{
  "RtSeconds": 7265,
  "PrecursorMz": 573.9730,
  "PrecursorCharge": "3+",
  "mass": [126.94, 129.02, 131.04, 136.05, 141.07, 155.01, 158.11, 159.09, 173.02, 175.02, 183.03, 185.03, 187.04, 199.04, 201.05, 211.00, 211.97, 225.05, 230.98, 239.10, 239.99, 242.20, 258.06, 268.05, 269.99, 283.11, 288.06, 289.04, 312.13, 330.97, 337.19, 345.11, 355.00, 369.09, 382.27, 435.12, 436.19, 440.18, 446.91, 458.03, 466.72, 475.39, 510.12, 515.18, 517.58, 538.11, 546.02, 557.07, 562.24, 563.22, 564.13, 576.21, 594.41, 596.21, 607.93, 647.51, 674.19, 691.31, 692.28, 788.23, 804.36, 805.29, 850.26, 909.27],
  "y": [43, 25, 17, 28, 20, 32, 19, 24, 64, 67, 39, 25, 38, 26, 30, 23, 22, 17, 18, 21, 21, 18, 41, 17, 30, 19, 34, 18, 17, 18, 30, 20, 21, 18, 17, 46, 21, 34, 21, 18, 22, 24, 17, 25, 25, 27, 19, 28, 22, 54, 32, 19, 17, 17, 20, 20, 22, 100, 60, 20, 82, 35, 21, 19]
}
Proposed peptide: [Carbamyl]-EASLGEASKLQQFLR
Match confidence: 55%
Runners-up: EASLGEASK[Carbamyl]LQQFLR, 25%
Too few site-determining ions to place the modification firmly.
Measured neutral mass: 1718.897 Da
Peak annotations, assuming the first: [(173.02, "b(1)"), (175.02, "y(1)"), (288.06, "y(2)"), (330.97, "b(3)"), (435.12, "y(3)"), (466.72, "y(7) 2+"), (510.12, "y(8) 2+"), (515.18, "b(10) 2+"), (546.02, "y(9) 2+"), (563.22, "y(4)"), (691.31, "y(5)"), (788.23, "b(8)"), (804.36, "y(6)"), (805.29, "y(6) iso1")]

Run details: Taxon: Homo sapiens. Digestion was done with trypsin. The experiment used Orbitrap Fusion Lumos as its mass spectrometer. Fragment masses are of low resolution, good to about 0.5 m/z.